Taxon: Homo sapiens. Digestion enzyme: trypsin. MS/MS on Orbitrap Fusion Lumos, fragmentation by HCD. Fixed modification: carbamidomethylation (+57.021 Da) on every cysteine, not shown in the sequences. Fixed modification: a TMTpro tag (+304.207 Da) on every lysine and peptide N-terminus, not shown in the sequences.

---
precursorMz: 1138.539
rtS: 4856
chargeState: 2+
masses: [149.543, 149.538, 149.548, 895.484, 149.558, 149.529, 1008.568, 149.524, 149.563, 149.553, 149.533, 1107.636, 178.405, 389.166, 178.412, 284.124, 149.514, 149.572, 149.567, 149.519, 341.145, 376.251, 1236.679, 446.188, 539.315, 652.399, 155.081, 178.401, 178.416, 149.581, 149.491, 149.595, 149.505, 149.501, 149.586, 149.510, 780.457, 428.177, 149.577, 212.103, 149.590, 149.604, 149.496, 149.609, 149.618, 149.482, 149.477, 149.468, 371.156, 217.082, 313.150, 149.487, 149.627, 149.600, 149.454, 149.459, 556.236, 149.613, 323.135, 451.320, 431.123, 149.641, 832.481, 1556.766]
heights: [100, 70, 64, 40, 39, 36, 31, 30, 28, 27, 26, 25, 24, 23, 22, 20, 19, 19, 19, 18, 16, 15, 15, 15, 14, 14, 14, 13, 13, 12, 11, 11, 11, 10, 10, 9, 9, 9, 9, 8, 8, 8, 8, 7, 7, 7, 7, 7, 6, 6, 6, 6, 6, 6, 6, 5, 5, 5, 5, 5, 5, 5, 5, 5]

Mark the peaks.
389.166: y_4 | 446.188: y_5 | 376.251: b_1 | 539.315: b_2 | 652.399: b_3 | 780.457: b_4 | 895.484: b_5 | 1008.568: b_6 | 1107.636: b_7 | 1236.679: b_8 | 217.082: y_2-H2O | 371.156: y_4-H2O | 428.177: y_5-H2O | 556.236: y_6-H2O | 212.103: int GPG | 284.124: int PGE | 341.145: int GPGE

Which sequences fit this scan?
1. AYLQDLVEGM[Oxidation]DFQGPGES	99%

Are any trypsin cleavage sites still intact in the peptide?
No, none.